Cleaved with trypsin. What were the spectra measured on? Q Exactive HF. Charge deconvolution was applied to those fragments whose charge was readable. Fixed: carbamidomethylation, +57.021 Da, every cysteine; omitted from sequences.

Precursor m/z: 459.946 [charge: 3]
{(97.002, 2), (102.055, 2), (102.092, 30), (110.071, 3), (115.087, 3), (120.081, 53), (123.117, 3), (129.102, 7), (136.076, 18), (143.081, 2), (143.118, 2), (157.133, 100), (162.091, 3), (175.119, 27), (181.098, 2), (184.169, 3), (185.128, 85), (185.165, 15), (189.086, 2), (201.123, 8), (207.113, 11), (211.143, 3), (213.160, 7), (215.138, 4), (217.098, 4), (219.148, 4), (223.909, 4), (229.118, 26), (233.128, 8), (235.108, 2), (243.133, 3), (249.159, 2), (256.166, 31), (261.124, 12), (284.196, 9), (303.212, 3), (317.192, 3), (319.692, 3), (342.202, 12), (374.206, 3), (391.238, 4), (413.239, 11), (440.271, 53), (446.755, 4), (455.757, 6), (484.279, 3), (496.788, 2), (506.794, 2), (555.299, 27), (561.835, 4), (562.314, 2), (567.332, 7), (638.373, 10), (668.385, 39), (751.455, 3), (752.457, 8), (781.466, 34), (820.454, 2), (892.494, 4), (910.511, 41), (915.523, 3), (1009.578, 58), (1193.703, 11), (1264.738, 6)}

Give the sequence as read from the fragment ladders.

The precursor m/z of 459.946 at charge 3+ translates to a neutral mass of 1376.816 Da.

The y series goes from the C-terminus, and its starting value is water plus a proton (19.018):
y1 175.119: +156.101 = R
y2 303.212: +128.093 = K
y3 440.271: +137.059 = H
y4 555.299: +115.028 = D
y5 668.385: +113.086 = L/I
y6 781.466: +113.081 = L/I
y7 910.511: +129.045 = E
y8 1009.578: +99.067 = V
y10 1193.703: +184.125 = possibly A + L/I (order not shown)
y11 1264.738: +71.035 = A
The gap from the last y ion to the whole peptide (MH+) is 113.09, which corresponds to L/I

The b series is read from the N-terminus and starts from a proton (1.007):
b2 185.128: +184.121 = possibly A + L/I (order not shown)
b3 256.166: +71.038 = A

Given the precursor mass, the b ion at 256.166 and the y ion at 1009.578 break bonds that are 113.09 apart: L/I

The assignment is LAAIVEIIDHKR, and calculation gives its mass as 1376.814 Da. Note that the steps do not separate L from I.

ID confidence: 0.99
Labelled peaks:
  102.06 imm(E)
  110.07 imm(H)
  115.09 internal AA-CO
  143.08 internal AA
  157.13 a2
  175.12 y1
  185.13 b2
  185.17 internal IV-CO
  201.12 internal VE-CO
  213.16 internal IV
  215.14 internal EI-CO
  229.12 internal VE
  243.13 internal EI
  256.17 b3
  284.20 internal AIV
  303.21 y2
  342.20 internal IVE
  391.24 y6++
  413.24 internal AIVE
  440.27 y3
  446.76 y7-H2O++
  455.76 y7++
  555.30 y4
  561.84 y9++
  668.39 y5
  781.47 y6
  892.49 y7-H2O
  910.51 y7
  1009.58 y8
  1193.70 y10
  1264.74 y11